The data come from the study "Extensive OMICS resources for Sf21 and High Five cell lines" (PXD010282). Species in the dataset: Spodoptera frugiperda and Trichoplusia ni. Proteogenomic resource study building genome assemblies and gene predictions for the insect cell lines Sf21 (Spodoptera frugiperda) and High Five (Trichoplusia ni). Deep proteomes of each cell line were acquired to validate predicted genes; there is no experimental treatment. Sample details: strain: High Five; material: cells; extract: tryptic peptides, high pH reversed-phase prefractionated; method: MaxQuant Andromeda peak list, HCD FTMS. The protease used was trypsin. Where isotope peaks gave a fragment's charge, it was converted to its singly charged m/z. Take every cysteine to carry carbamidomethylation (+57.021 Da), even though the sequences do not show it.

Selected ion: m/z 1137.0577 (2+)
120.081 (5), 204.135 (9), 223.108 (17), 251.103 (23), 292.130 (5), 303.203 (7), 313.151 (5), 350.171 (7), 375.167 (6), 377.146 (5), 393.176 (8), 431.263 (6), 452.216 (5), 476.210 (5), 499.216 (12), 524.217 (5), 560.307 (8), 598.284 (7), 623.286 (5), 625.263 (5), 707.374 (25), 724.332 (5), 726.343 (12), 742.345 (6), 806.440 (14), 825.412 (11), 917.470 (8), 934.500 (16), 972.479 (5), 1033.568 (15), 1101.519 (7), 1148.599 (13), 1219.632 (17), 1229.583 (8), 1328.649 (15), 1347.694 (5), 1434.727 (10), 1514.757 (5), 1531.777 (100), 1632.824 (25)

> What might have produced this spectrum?
1. SYVSGFTPSQADVQVFEQVGK (firm)

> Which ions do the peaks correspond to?
  120.081 imm F
  204.135 y2+
  223.108 a2+
  251.103 b2+
  292.130 int. SGF
  303.203 y3+
  313.151 int. PSQ
  350.171 b3+
  393.176 int. SGFT
  431.263 y4+
  476.210 b5-H2O+
  499.216 int. PSQAD
  560.307 y5+
  598.284 int. PSQADV
  623.286 b6-H2O+
  707.374 y6+
  724.332 b7-H2O+
  742.345 b7+
  806.440 y7+
  917.470 y8-NH3+
  934.500 y8+
  1033.568 y9+
  1148.599 y10+
  1219.632 y11+
  1347.694 y12+
  1434.727 y13+
  1514.757 y14-NH3+
  1531.777 y14+
  1632.824 y15+

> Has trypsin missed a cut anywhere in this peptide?
No missed sites.

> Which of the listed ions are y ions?
y2, y3, y4, y5, y6, y7, y8, y9, y10, y11, y12, y13, y14 and y15.

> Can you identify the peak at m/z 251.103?
You are looking at b2+ at m/z 251.103, which corresponds to the first 2 residues (SY), charge 1+.